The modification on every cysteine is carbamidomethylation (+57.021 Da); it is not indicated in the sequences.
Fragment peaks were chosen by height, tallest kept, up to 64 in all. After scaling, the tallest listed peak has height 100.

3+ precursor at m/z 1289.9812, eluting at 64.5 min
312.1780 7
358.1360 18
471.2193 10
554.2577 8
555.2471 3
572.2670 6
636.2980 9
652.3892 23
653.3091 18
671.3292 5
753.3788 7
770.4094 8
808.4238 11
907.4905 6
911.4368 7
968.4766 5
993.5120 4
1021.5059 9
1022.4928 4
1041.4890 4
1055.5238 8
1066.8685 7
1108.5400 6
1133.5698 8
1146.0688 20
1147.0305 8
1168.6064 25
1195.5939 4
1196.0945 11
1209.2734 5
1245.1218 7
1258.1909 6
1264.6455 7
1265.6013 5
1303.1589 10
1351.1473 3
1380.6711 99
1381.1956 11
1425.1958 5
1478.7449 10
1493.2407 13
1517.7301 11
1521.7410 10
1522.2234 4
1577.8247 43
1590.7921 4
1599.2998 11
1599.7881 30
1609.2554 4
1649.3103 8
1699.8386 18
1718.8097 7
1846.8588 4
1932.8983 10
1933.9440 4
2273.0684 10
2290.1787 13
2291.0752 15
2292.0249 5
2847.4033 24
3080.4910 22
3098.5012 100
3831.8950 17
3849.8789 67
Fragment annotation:
- y2 +HR, 312.1780
- y5 +QLV, 652.3892
- y8 +SND, 968.4766
- y9 +S, 1055.5238
- y10 +L, 1168.6064
- y12 +PD, 1380.6711
- y13 +H, 1517.7301
- y15 +SN, 1718.8097
- y16 +Q, 1846.8588
- y17 +S, 1933.9440
- y20 +PLF, 2291.0752
- y20^2, 1146.0688
- y21^2 +V, 1195.5939
- y26, 2847.4033
- y29 +GGH, 3098.5012
- y30^2 +V, 1599.2998
- b3 +NEN, 358.1360
- b4 +I, 471.2193
- b5 +T, 572.2670
- b6 +V, 671.3292
- b7 +V, 770.4094
- b10 +GGH, 1021.5059
- b11 +S, 1108.5400
- b13 +GV, 1264.6455
- b15 +TI, 1478.7449
- b16 +V, 1577.8247
- y11-18, 1265.6013
- y20-18, 2273.0684
- y29-18, 3080.4910
- y30-17^2, 1590.7921
- b5-18, 554.2577
- b5-17, 555.2471
- b7-17, 753.3788
- b31-18^2, 1599.7881
- a10, 993.5120
Putative peptide: NENITVVGGHSGVTIVPLFSQSNHPDLSSNDQLVHR
Probability correct: 99%
Modified residues: none
Calculated monoisotopic mass: 3866.9300 Da
Precursor error: -2.1 ppm
Cleavages seen: 20 of 35
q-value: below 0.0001
Species: Sordaria macrospora
Precursor neutral mass: 3866.922 Da
Residues whose order the peaks leave open: N1-N3, G8-H10, G12-V13, T14-I15, P17-F19, S22-N23, P25-D26, S29-D31, Q32-V34, H35-R36

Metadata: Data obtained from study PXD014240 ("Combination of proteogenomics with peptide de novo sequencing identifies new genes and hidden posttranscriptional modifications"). The biological source of the sample is Sordaria macrospora. Sample details: strain: R19027 (wild type); genotype: wild type; genome: PRJNA391581; material: mycelium; time: 7 days; medium: BMM liquid medium; method: trypsin digestion, pH 8. Digestion protease: trypsin.